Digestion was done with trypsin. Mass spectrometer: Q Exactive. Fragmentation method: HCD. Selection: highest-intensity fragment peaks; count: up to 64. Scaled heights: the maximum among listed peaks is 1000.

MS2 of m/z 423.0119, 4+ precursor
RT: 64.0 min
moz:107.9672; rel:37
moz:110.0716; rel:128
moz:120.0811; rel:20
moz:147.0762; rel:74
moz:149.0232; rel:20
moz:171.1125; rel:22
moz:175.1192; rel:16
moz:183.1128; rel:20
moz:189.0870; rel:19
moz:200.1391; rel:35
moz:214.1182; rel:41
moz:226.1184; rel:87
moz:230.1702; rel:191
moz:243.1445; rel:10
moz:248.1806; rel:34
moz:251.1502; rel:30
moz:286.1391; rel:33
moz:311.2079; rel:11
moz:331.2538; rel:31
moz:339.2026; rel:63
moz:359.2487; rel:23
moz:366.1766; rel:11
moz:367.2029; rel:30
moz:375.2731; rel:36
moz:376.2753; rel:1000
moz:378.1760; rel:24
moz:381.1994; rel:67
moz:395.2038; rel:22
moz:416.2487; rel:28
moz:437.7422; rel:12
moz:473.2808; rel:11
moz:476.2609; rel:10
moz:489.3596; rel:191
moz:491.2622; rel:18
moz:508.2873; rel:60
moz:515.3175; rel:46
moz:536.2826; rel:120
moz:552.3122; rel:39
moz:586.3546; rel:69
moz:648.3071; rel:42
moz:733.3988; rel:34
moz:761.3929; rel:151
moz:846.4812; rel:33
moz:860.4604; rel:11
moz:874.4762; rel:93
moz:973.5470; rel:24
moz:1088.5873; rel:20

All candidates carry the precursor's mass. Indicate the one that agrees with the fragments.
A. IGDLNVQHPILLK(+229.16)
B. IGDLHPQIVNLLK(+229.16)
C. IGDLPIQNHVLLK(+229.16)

Candidate B. In terms of matched b and y ions, the counts are 4 for A, 10 for B and 4 for C.

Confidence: almost certain
Fragment assignments: 376.2753 is y1 +K(+229.16), 489.3596 is y2 +L, 171.1125 is b2 +IG, 286.1391 is b3 +D, 536.2826 is b5 +LH, 761.3929 is b7 +PQ, 381.1994 is b7(2+), 874.4762 is b8 +I, 437.7422 is b8(2+), 973.5470 is b9 +V, 359.2487 is y1-NH3, 508.2873 is a5, 733.3988 is a7, 846.4812 is a8, 214.1182 is int(VN), 226.1184 is int(PQ), 251.1502 is int(LH), 339.2026 is int(PQI), 366.1766 is int(DLH), 476.2609 is int(LHPQ), 552.3122 is int(PQIVN), 110.0716 is imm(H), 230.1702 is tag ion